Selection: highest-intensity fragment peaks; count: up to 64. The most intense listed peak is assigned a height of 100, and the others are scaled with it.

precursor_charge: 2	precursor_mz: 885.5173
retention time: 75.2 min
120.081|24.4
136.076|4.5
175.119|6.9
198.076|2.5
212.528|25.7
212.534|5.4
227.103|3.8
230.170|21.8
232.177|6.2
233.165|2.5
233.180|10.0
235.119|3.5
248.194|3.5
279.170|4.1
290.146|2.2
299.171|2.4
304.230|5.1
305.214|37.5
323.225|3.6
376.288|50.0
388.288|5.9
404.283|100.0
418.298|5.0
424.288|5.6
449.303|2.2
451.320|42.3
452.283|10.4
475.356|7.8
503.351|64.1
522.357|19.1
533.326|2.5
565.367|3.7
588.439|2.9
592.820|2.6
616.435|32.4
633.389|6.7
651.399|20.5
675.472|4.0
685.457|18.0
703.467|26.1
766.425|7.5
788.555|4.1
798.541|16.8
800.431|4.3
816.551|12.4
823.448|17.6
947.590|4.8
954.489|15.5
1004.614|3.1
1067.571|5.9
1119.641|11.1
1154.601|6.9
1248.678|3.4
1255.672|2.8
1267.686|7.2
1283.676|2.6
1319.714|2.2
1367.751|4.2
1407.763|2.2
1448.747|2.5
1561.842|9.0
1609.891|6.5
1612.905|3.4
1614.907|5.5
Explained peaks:
* 451.320 = y1 +K[TMTpro]
* 522.357 = y2 +A
* 651.399 = y3 +E
* 766.425 = y4 +D
* 823.448 = y5 +G
* 954.489 = y6 +M
* 1067.571 = y7 +L
* 1154.601 = y8 +S
* 1267.686 = y9 +L
* 404.283 = b1 +[TMTpro]-V
* 503.351 = b2 +V
* 616.435 = b3 +L
* 703.467 = b4 +S
* 816.551 = b5 +L
* 947.590 = b6 +M
* 1004.614 = b7 +G
* 1119.641 = b8 +D
* 1248.678 = b9 +E
* 1319.714 = b10 +A
* 633.389 = y3-H2O
* 685.457 = b4-H2O
* 798.541 = b5-H2O
* 376.288 = a1
* 475.356 = a2
* 588.439 = a3
* 675.472 = a4
* 788.555 = a5
* 305.214 = whole tag
Call: [TMTpro]-VVLSLMGDEAK[TMTpro] (prob. 99%)
Modifications: a TMTpro tag on the N-terminus and a TMTpro tag on K11
Molecular formula: C66[13C]14H138N14[15N]4O23S
Calculated mass: 1769.0254 Da
Precursor error: -3.0 ppm
Bond coverage: 10 of 10
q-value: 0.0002

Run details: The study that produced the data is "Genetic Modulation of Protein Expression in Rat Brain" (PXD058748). The sample under study is from Rattus norvegicus. Experimental condition: material: whole brain. Protease: trypsin. Spectra were recorded on Orbitrap Fusion using HCD fragmentation.